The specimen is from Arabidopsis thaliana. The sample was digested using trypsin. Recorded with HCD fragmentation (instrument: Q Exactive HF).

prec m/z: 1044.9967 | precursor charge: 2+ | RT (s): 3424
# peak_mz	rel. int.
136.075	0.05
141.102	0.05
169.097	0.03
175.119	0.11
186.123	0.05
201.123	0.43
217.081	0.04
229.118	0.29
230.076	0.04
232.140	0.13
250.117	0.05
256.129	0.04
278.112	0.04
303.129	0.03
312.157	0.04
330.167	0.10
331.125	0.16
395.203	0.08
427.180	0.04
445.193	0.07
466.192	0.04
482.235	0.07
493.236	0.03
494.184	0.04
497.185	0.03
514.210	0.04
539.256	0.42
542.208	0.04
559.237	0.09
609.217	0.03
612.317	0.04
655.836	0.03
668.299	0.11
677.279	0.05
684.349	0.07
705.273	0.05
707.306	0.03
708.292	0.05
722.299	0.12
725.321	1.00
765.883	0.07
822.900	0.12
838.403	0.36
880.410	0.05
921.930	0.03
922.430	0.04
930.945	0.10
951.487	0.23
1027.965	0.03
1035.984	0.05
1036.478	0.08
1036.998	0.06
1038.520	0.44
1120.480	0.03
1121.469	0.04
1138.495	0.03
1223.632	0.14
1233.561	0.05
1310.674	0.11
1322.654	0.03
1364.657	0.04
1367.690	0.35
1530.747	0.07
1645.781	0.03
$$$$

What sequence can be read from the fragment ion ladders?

The precursor at m/z 1044.9967 with charge 2+ has a neutral mass of 2087.979 Da.

y series, C-terminal residue first, counted from water plus a proton (19.018):
y1 175.119: +156.101 = R
y2 232.140: +57.021 = G
y3 395.203: +163.063 = Y
y4 482.235: +87.032 = S
y5 539.256: +57.021 = G
y6 668.299: +129.043 = E
y7 725.321: +57.022 = G
y8 838.403: +113.082 = L/I
y9 951.487: +113.084 = L/I
y10 1038.520: +87.033 = S
y11 1223.632: +185.112 = K(+57.02)
y12 1310.674: +87.042 = S
y13 1367.690: +57.016 = G
y14 1530.747: +163.057 = Y
Gap from the last y ion to MH+: 558.24 = a stretch of undetermined residues

b fragments, read from the N-terminus, starting with one proton (1.007):
b2 229.118: +228.111 = perhaps D + L/I, or E + V, or M + P (order unknown)
b3 330.167: +101.049 = T
b4 445.193: +115.026 = D
b5 559.237: +114.044 = N
b6 722.299: +163.062 = Y
b(n) 1138.495: +416.196 = a stretch of undetermined residues
b(n) 1364.657: +226.162 = a mass that would fit L/I + L/I

Sequence with mass gaps: <gap 228.111>TDNYGSK[+57.0215]SLLGEGSYGR. L is written for L/I.

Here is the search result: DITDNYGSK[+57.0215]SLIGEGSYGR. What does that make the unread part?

DI weighs 228.111, for the gap of 228.111.
Calculated mass 2087.976 Da; observed 2087.979 Da.

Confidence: 0.90
Annotation: 175.12 y1, 232.14 y2, 395.20 y3, 482.24 y4, 539.26 y5, 668.30 y6, 725.32 y7, 838.40 y8, 951.49 y9, 1038.52 y10, 1223.63 y11, 612.32 y11(2+), 1310.67 y12, 655.84 y12(2+), 1367.69 y13, 684.35 y13(2+), 1530.75 y14, 765.88 y14(2+), 822.90 y15(2+), 880.41 y16(2+), 930.95 y17(2+), 229.12 b2, 330.17 b3, 445.19 b4, 559.24 b5, 722.30 b6, 1138.50 b10, 1364.66 b12, 707.31 y7-H2O, 708.29 y7-NH3, 921.93 y17-H2O(2+), 922.43 y17-NH3(2+), 312.16 b3-H2O, 427.18 b4-H2O, 542.21 b5-NH3, 705.27 b6-NH3, 1120.48 b10-H2O, 1121.47 b10-NH3, 1233.56 b11-H2O, 201.12 a2, 1035.98 prec-H2O(2+), 1036.48 prec-NH3(2+), 217.08 TD internal, 230.08 DN internal, 250.12 NY-CO internal, 278.11 NY internal, 331.13 TDN internal, 493.24 YGSK[+57.0215] internal, 494.18 TDNY internal, 136.08 immonium Y